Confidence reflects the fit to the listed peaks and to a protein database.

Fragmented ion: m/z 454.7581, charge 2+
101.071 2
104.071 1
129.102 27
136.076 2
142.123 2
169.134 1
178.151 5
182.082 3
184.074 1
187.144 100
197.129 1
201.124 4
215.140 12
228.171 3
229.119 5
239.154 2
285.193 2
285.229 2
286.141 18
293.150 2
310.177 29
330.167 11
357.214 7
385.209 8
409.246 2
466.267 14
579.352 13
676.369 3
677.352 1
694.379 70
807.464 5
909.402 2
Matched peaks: 187.144 a2+ | 694.379 y6+ | 310.177 y2+ | 286.141 int(DIG) | 466.267 y4+ | 579.352 y5+ | 215.140 b2+ | 330.167 b3+ | 385.209 int(DIGV) | 229.119 int(ID) | 807.464 y7+ | 201.124 int(ID-CO) | 228.171 int(VK) | 676.369 y6-H2O+ | 182.082 y1+ | 293.150 y2-NH3+ | 409.246 y3+ | 136.076 Imm-Y | 285.193 int(GVK) | 677.352 y6-NH3+ | 197.129 b2-H2O+
Leading candidate: TIDIGVKY, probability 0.99
Mods: none; Formula: C42H69N9O13; Calculated mass: 907.5015 Da; Mass error: +0.2 ppm; Explained intensity: 86%; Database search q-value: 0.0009; Taxon: Homo sapiens

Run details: Sample organism: Homo sapiens. Sample details: strain: HCT116; material: colon cancer cells. Data were acquired on peptides that had not been treated with a protease. Run on Orbitrap Fusion Lumos.